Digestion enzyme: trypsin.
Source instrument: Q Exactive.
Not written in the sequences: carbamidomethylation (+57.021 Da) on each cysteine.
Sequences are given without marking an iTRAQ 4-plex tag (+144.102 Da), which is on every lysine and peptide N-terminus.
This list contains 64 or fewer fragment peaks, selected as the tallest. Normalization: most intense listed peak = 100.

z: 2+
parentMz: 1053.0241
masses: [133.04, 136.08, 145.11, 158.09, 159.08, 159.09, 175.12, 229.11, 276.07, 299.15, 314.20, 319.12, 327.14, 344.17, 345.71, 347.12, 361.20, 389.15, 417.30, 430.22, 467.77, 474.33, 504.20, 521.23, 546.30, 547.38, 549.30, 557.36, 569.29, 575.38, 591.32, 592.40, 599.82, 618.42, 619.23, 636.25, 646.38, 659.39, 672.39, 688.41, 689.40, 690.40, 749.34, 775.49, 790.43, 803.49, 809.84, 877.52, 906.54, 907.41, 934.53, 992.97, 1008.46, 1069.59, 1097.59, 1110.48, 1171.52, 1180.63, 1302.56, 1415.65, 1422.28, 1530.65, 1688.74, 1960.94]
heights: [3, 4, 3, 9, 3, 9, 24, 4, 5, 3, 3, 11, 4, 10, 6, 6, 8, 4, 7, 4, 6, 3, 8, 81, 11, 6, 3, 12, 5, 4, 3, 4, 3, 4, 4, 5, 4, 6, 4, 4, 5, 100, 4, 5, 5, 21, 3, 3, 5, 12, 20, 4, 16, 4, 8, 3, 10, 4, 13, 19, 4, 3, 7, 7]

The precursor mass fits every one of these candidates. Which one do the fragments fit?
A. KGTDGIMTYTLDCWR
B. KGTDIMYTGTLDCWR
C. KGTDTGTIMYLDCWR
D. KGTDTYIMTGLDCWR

The answer is KGTDIMYTGTLDCWR, option B. b and y ions with a match: 12 for A, 20 for B, 12 for C and 14 for D.

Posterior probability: 99%
Peaks accounted for:
m/z 175.12: y1+
m/z 361.20: y2+
m/z 521.23: y3+
m/z 636.25: y4+
m/z 749.34: y5+
m/z 907.41: y7+
m/z 1008.46: y8+
m/z 1171.52: y9+
m/z 1302.56: y10+
m/z 1415.65: y11+
m/z 1688.74: y14+
m/z 417.30: b1+
m/z 474.33: b2+
m/z 575.38: b3+
m/z 690.40: b4+
m/z 803.49: b5+
m/z 934.53: b6+
m/z 1097.59: b7+
m/z 549.30: b7++
m/z 599.82: b8++
m/z 158.09: y1-NH3+
m/z 344.17: y2-NH3+
m/z 504.20: y3-NH3+
m/z 619.23: y4-NH3+
m/z 557.36: b3-H2O+
m/z 672.39: b4-H2O+
m/z 1180.63: b8-H2O+
m/z 547.38: a3+
m/z 775.49: a5+
m/z 159.08: int GT
m/z 276.07: int DC
m/z 319.12: int CW-CO
m/z 347.12: int CW
m/z 389.15: int LDC
m/z 133.04: imm. C(cam)
m/z 136.08: imm. Y
m/z 159.09: imm. W
m/z 145.11: tag ion